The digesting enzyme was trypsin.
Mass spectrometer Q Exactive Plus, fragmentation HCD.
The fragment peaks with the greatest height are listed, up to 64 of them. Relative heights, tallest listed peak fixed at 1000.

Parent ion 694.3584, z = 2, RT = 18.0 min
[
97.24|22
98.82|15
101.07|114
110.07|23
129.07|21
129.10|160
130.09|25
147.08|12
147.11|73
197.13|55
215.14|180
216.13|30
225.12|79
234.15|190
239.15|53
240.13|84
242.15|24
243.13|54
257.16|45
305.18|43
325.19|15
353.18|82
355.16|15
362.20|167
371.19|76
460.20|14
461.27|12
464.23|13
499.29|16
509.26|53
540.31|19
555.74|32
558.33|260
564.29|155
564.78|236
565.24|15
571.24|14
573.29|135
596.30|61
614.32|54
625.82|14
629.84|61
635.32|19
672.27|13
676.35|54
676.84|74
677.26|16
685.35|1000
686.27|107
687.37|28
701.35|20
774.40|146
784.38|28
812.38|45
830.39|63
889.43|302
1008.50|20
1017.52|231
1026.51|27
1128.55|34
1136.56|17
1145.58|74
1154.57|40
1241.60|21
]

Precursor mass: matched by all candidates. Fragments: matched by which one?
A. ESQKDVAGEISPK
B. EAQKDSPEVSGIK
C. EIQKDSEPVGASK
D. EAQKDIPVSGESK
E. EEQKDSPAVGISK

Choose C, EIQKDSEPVGASK. Counting the matched b and y ions gives 3 for A, 3 for B, 24 for C, 6 for D and 5 for E.

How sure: 99%
Fragment assignments:
101.07,Q immonium
129.07,int GA
129.10,y1-H2O
130.09,y1-NH3
147.11,y1
197.13,int PV
215.14,a2
216.13,y2-H2O
225.12,b2-H2O
234.15,y2
242.15,int IQ
243.13,b2
257.16,int QK
305.18,y3
325.19,int PVGA
353.18,b3-H2O
362.20,y4
371.19,b3
460.20,int KDSE
461.27,y5
464.23,b8 2+
499.29,b4
509.26,y10 2+
540.31,y6-H2O
558.33,y6
564.29,y11-H2O 2+
564.78,y11-NH3 2+
573.29,y11 2+
596.30,b5-H2O
614.32,b5
629.84,y12 2+
685.35,p-H2O 2+
687.37,y7
701.35,b6
774.40,y8
812.38,b7-H2O
830.39,b7
889.43,y9
1008.50,b9-H2O
1017.52,y10
1026.51,b9
1128.55,y11-NH3
1136.56,b11-H2O
1145.58,y11
1154.57,b11
1241.60,b12